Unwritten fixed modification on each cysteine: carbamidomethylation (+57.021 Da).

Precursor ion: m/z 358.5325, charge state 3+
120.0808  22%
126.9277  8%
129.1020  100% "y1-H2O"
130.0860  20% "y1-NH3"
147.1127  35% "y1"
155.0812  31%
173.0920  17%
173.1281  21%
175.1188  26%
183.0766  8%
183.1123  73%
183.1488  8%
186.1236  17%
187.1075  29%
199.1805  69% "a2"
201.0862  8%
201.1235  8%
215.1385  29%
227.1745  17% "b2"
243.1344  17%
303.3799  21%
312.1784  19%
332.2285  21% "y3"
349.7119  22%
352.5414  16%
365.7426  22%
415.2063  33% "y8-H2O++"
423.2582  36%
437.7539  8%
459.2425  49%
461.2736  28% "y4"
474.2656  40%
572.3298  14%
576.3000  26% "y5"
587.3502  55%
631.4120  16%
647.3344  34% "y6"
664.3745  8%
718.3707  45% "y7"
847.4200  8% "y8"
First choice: LLEAADEGKK
ID confidence: confident, 99%
Precursor error: -0.7 ppm
Explained intensity: 40%
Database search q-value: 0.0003
Measured neutral mass: 1072.576 Da
Order not shown by the fragments: G8-K9

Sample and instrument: Peptides were generated by digestion with trypsin. The peptide ions were fragmented by HCD.